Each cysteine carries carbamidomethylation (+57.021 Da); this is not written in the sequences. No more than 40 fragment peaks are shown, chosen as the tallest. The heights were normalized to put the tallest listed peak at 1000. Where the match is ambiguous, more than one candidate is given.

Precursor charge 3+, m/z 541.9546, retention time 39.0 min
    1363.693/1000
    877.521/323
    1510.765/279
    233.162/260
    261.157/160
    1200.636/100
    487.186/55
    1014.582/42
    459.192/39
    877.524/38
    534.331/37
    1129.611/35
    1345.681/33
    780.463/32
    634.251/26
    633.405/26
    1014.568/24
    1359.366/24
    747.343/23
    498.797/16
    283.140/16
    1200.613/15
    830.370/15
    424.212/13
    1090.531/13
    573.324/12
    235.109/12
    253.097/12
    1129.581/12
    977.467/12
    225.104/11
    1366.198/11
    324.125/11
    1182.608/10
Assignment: LFYADHPFVFLVR
P(correct): 99%
Modified residues: none; Elemental formula: C82H114N18O17; Theoretical neutral mass: 1622.8609 Da; Precursor error: -11.7 ppm; Intensity explained: 79%; Backbone bonds with an ion: 9 of 12; Protein's organism: Camelus dromedarius; Observed mass: 1622.842 Da
Identified fragments: [(1363.693, "y11"), (1510.765, "y12"), (233.162, "a2"), (261.157, "b2"), (1200.636, "y10"), (487.186, "int. YADH"), (1014.582, "y8"), (877.524, "y7"), (534.331, "y4"), (1129.611, "y9"), (1345.681, "y11-18"), (780.463, "y6"), (633.405, "y5"), (747.343, "b6"), (424.212, "b3"), (1090.531, "b9"), (235.109, "int. YA"), (324.125, "int. ADH"), (1182.608, "y10-18")]

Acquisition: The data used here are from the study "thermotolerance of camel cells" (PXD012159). The analysed material came from Camelus dromedarius. Sample details: material: cells. Proteins were proteolysed with trypsin. These spectra were measured on TripleTOF 5600.